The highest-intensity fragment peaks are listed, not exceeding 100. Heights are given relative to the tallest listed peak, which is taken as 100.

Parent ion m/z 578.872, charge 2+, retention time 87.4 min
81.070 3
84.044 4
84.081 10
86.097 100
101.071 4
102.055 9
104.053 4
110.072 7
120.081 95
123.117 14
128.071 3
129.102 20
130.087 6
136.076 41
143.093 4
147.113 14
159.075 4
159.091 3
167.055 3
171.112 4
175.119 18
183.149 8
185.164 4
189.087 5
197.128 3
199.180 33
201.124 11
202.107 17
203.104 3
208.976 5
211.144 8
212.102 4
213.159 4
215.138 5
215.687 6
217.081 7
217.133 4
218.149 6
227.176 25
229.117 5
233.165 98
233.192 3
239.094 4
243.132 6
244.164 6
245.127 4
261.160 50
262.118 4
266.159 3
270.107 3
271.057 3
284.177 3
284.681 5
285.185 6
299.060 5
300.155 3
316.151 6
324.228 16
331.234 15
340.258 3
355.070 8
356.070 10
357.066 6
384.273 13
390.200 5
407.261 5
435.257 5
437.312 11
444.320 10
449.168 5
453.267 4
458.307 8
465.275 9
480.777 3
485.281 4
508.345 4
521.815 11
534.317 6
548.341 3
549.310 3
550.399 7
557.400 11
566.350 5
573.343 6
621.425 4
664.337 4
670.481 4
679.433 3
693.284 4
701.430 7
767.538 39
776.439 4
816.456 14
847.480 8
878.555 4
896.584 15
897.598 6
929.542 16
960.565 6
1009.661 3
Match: FLEPILILAK, very high, 99%
Mods: none; Formula: C58H97N11O13; Calculated monoisotopic mass: 1155.7267 Da; Bonds covered: 9 of 9; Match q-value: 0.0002; Protein match: DUF3727 domain-containing protein (Esi_0043_0107, D8LN63); Position in protein: 175-184; Protein's organism: Ectocarpus siliculosus
Interpreted peaks:
86.097 imm. L/I
233.165 a2
120.081 imm. F
261.160 b2
767.538 y7
199.180 internal-IL-CO
227.176 internal-IL
129.102 y1-H2O
324.228 internal-PIL
331.234 y3
896.584 y8
147.113 y1
384.273 y7²⁺
437.312 internal-PILI
201.124 y2-NH3
557.400 y5
84.081 imm. K-NH3
444.320 y4
102.055 imm. E
183.149 internal-PI-CO
211.144 internal-PI
550.399 internal-PILIL
130.087 y1-NH3
218.149 y2
243.132 internal-LE
215.138 internal-LE-CO
390.200 b3
453.267 internal-LEPI
84.044 imm. E-H2O
670.481 y6
340.258 internal-ILI
1009.661 y9
Further peaks fit a co-eluting peptide: TEM(+15.99)APFYASEVLLALEHLHK (4+, m/z 579.55): b4 449.168, y4 534.317, y6 776.439, y7 847.480, y8 960.565

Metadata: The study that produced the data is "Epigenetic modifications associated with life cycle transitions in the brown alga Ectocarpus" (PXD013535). organism=Ectocarpus siliculosus. Proteins were digested with trypsin. Acquisition: HCD on Q Exactive HF-X.